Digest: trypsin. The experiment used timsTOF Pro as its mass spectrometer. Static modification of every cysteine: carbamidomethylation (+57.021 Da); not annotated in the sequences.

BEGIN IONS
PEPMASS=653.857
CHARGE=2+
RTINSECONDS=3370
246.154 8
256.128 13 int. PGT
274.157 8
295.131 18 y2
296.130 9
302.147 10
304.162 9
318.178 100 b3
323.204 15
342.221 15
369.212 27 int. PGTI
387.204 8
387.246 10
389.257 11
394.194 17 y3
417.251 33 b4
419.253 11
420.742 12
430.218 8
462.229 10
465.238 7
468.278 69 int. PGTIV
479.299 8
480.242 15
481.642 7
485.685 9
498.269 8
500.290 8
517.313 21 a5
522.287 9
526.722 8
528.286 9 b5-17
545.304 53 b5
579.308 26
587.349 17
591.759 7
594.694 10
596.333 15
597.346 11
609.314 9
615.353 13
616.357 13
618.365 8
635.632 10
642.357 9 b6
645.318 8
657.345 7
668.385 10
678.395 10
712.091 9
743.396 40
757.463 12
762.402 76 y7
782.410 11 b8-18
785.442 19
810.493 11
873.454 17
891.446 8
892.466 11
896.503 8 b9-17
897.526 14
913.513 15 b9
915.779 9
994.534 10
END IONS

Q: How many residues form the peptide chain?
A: Number of residues: 12.

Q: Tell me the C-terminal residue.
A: Glutamate, symbol E.

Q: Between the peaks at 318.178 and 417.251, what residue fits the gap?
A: Gap of 99.073 observed, consistent with residue mass 99.068 for valine (V).

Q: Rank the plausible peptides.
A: GFLVQPGTIVFE
Probability: 0.99

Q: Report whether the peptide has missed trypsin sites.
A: It has none.

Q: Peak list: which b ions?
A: b3, b4, b5, b6 and b9.